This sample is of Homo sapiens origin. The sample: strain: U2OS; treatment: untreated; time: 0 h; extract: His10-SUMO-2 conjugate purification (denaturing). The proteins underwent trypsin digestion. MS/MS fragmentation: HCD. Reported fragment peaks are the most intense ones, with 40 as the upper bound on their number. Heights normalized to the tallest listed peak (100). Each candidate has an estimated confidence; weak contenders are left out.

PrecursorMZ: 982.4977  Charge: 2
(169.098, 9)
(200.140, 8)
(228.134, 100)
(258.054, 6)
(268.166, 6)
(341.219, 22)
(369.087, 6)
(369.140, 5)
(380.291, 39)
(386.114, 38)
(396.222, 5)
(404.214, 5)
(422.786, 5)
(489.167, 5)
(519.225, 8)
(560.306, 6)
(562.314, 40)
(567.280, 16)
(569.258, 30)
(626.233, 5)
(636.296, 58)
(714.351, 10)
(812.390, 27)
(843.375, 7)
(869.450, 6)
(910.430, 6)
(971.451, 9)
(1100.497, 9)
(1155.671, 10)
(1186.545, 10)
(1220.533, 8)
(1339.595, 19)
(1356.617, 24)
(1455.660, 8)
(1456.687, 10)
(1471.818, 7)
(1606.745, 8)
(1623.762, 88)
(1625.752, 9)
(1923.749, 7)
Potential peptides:
1. [Carbamyl]-ALLPAVQQEQEFYEQK (99%)
Modifications: carbamylation on the N-terminus
Calculated mass: 1962.9687 Da
Mass error: +6.2 ppm
Bond coverage: 10 of 15
Protein: E3 ubiquitin-protein ligase RNF216 (RNF216, Q9NWF9)
Taxon: Homo sapiens
Neutral mass: 1962.981 Da
Residues whose order the peaks leave open: A1-L2, P4-A5, E14-K16
Ion assignments: internal-PA (169.098), a2 (200.140), b2 (228.134), internal-PAV (268.166), b3 (341.219), internal-PAVQ (396.222), y3 (404.214), y4 (567.280), y5 (714.351), y13(2+) (812.390), y6 (843.375), y7 (971.451), y8 (1100.497), y10-NH3 (1339.595), y10 (1356.617), y11 (1455.660), y13-NH3 (1606.745), y13 (1623.762)